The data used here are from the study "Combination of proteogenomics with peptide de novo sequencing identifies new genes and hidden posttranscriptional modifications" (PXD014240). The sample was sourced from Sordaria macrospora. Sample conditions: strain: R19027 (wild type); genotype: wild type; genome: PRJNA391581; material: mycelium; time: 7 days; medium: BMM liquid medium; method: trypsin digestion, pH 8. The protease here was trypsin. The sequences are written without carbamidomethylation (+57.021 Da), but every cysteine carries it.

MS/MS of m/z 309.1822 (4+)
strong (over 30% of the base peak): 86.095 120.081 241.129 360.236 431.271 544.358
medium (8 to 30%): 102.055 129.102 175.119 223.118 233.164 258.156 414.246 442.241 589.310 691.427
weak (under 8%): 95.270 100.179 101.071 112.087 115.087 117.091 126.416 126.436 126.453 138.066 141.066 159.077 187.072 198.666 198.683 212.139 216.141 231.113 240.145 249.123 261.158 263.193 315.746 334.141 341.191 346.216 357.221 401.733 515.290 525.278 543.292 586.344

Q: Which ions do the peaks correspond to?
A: y1 +R (175.119) | y3 +GK (360.236) | y4 +A (431.271) | y4²⁺ (216.141) | y5 +L (544.358) | y6 +F (691.427) | y6²⁺ (346.216) | b2 +TR (258.156) | b3 +V (357.221) | b4 +G (414.246) | b5 +E (543.292) | y7-H2O²⁺ (401.733) | b2-H2O (240.145) | b2-NH3 (241.129) | b5-H2O (525.278) | a5 (515.290) | int GE-CO (159.077) | int GE (187.072) | int FL-CO (233.164) | int FL (261.158) | int GEF (334.141) | int RVGE (442.241) | immonium L/I (86.095) | immonium E (102.055) | immonium R-NH3 (112.087) | immonium F (120.081)

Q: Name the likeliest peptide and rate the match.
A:
  TRVGEFLAGKR [almost certain]

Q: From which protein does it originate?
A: NmrA-like domain-containing protein (SMACR_07474, A0A8S8ZJ84), residues 120 to 130.

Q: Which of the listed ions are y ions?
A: y1, y3, y4, y5 and y6.

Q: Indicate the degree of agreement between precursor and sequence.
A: theoretical_mz=309.1820; error=+0.6 ppm.